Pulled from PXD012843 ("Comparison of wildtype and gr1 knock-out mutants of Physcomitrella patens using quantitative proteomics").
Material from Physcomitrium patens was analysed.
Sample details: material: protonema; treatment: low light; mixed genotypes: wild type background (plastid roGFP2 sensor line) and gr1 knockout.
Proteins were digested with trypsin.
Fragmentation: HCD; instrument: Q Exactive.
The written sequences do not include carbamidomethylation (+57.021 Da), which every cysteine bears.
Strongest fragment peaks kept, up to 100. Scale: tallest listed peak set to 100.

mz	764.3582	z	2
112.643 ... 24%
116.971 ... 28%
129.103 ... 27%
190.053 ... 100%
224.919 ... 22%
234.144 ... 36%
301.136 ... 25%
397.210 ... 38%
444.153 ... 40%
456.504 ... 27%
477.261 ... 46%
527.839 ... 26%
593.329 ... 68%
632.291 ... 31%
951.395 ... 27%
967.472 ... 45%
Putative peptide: [+42.0106]-M[+15.9949]QSGVDTSAPVYSK (strong)
Formula: C64H102N16O25S; Monoisotopic mass: 1526.6923 Da; Matched intensity: 58%; Protein: alanine transaminase (LOC112287353, A0A2K1JYI1); Position in protein: 1-14; Species: Physcomitrium patens
Identified fragments:
234.144	y2
397.210	y3
593.329	y5
967.472	y9
190.053	b1
129.103	y1-H2O
444.153	b4-H2O